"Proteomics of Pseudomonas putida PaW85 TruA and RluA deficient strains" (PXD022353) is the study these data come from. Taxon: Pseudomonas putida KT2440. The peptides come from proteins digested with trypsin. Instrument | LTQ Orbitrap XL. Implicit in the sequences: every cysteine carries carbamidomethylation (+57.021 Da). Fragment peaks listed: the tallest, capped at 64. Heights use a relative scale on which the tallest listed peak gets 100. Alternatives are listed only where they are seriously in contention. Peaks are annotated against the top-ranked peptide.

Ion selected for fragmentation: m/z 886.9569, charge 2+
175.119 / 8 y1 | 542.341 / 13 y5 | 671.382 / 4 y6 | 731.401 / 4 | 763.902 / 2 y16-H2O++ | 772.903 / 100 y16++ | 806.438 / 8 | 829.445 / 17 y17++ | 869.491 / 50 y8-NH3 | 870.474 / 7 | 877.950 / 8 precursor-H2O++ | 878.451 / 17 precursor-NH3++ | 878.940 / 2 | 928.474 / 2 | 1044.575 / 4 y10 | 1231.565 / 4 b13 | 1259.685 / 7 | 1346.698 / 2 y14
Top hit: DLPTSGSASASKEPAAKR
How sure: 90%
Chemical formula: C73H125N23O28 | Precursor mass error: -4.1 ppm | Intensity explained: 88% | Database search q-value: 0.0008 | Protein match: DNA topoisomerase 1 (topA, Q88KZ9) | Position in protein: 36-53 | Precursor neutral mass: 1771.899 Da | Residues the ladder does not order: P3-T4, S5-A8, S9-K12, P14-K17